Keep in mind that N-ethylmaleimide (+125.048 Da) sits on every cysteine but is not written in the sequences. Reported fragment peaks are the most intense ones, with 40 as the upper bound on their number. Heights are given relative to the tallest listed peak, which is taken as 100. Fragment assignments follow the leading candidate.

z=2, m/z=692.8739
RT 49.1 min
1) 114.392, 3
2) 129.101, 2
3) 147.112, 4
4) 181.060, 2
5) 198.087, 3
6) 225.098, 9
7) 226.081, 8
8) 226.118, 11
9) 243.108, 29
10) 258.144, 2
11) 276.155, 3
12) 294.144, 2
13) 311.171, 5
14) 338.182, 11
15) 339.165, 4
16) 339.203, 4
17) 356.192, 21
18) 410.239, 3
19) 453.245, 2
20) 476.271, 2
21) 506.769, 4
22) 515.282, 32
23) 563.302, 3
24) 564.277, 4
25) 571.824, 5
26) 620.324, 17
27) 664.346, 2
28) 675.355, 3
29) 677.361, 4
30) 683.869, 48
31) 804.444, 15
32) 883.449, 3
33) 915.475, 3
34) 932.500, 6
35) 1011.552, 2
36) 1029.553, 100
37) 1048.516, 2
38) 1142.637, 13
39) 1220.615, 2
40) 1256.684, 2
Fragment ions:
y1-H2O 129.101
y1 147.112
b2-H2O 225.098
b2-NH3 226.081
int. PQ 226.118
b2 243.108
y2-H2O 258.144
y2 276.155
b3-H2O 338.182
b3-NH3 339.165
int. LPQ 339.203
b3 356.192
int. PQLA 410.239
b4 453.245
y4 476.271
y10-NH3++ 506.769
y10++ 515.282
y5 563.302
b5-NH3 564.277
y11++ 571.824
y6 620.324
b6-NH3 677.361
precursor-H2O++ 683.869
y8 804.444
y9-NH3 915.475
y9 932.500
y10-H2O 1011.552
y10 1029.553
y11 1142.637
b12-H2O 1220.615
y12 1256.684
Match: QNLPQLAGSSIEK [high, 99%]
Mods: none; Mass error: -1.8 ppm; Explained intensity: 94%; Neutral mass: 1383.733 Da; Residues the ladder does not order: L6-A7, S10-I11

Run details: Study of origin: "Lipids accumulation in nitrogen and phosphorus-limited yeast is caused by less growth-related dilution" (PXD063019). Species in the dataset: Yarrowia lipolytica and Rhodotorula toruloides. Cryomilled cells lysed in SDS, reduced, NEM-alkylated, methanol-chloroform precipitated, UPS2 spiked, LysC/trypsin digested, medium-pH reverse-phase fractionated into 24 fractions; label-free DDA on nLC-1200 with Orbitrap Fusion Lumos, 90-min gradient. Conditions of this sample: strain: IFO0880; material: cells; method: label-free data-dependent acquisition, Orbitrap Fusion Lumos. Digestion enzyme: trypsin. The spectra were recorded with HCD fragmentation.